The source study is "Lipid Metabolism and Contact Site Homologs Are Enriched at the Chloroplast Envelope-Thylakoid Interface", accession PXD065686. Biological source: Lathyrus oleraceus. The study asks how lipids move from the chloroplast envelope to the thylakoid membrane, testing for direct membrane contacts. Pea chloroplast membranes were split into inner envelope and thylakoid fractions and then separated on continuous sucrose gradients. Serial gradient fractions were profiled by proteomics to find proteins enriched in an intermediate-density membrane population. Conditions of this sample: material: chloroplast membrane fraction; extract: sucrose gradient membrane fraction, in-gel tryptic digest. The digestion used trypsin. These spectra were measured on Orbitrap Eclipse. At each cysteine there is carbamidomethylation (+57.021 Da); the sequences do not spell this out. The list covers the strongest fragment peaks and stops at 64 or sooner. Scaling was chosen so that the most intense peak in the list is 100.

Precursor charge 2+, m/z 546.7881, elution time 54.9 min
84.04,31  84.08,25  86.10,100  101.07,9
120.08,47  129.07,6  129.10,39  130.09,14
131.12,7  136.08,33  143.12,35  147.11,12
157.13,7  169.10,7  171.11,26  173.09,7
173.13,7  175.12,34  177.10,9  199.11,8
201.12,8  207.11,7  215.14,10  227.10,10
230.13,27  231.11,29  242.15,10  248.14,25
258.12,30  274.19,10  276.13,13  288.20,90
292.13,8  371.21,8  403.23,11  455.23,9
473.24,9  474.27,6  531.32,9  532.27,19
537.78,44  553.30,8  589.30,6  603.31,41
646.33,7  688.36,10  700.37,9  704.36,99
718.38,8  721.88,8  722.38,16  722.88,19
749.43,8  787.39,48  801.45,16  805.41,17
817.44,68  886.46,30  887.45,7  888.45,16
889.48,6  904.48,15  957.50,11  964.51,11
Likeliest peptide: QFITAEDLR
Assignment confidence: very strong, 99%
Mods: none | Formula: C48H77N13O16 | Calculated mass: 1091.5611 Da | Precursor error: +0.5 ppm | Matched intensity: 53% | Backbone bonds with an ion: 8 of 8 | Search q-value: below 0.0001 | Source protein: Nitric oxide associated protein 1 (KIW84_075081, A0A9D5A0N9) | Residues: 153-161 | Species: Pisum sativum | Observed mass: 1091.562 Da
Fragment assignments: y1 (175.12), y2 (288.20), y3 (403.23), y4 (532.27), y5 (603.31), y6 (704.36), y7 (817.44), y8 (964.51), b2 (276.13), b2-H2O (258.12), b3-H2O (371.21), b4-NH3 (473.24), a1 (101.07), a2 (248.14), p-H2O++ (537.78), internal-TA (173.09), internal-IT (215.14), imm. E-H2O (84.04), imm. L/I (86.10), imm. F (120.08)